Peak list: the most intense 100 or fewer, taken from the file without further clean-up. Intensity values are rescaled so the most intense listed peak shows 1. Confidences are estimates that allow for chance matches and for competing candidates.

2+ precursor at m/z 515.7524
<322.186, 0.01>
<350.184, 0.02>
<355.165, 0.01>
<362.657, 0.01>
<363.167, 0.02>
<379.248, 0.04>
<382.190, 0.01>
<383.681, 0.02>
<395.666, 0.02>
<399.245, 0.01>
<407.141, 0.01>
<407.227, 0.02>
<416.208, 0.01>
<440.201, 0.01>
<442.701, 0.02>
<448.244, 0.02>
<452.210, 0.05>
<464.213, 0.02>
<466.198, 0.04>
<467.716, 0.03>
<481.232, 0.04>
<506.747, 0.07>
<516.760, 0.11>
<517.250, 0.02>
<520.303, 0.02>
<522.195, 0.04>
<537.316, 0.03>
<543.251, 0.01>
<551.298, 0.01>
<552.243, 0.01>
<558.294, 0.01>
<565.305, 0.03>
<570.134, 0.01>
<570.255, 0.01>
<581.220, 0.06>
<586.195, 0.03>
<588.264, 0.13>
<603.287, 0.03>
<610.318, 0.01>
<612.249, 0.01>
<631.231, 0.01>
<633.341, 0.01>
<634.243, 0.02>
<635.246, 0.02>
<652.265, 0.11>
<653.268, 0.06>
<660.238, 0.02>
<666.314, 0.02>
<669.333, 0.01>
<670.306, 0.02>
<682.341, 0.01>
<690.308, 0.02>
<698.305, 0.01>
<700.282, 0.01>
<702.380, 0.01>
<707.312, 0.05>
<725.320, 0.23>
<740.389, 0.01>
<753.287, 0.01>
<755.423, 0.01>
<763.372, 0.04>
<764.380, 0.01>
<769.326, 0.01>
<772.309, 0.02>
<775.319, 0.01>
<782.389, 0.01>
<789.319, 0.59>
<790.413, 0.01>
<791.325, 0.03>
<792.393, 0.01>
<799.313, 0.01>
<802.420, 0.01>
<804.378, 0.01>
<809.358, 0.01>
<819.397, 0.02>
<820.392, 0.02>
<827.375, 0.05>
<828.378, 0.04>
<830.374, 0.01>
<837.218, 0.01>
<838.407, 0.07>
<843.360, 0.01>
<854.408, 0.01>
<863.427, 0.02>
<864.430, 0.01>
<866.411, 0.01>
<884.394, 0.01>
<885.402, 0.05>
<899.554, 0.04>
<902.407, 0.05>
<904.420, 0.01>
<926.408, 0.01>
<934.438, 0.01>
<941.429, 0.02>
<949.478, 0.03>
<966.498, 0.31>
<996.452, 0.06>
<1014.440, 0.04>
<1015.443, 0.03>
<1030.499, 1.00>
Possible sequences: {"KIHADM(ox)DGK": 0.99}
Modifications: oxidation on M6
Formula: C42H71N13O15S
Calculated mass: 1029.4913 Da
Matched intensity: 61%
Bonds covered: 7 of 8
Observed mass: 1029.490 Da
Fragment matches:
mz,ion
322.19,int(IHA)
379.25,b3+
442.70,b8++
466.20,y4+
506.75,parent-H2O++
537.32,a5+
565.31,b5+
581.22,y5+
588.26,y6-CH4SO+
634.24,y6-H2O+
635.25,y6-H2O+ 13C
652.27,y6+
653.27,y6+ 13C
725.32,y7-CH4SO+
763.37,b7-CH4SO+
764.38,b7-CH4SO+ 13C
789.32,y7+
809.36,b7-H2O+
820.39,b8-CH4SO+
827.38,b7+
828.38,b7+ 13C
838.41,y8-CH4SO+
884.39,b8+
902.41,y8+
1030.50,parent+

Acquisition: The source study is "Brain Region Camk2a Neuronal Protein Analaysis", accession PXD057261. In terms of species, the sample is from Mus musculus. Conditions of this sample: extract: BONCAT-labelled protein enrichment (DBCO beads). For digestion, trypsin was used. The mass spectrometer used for acquisition was timsTOF Pro.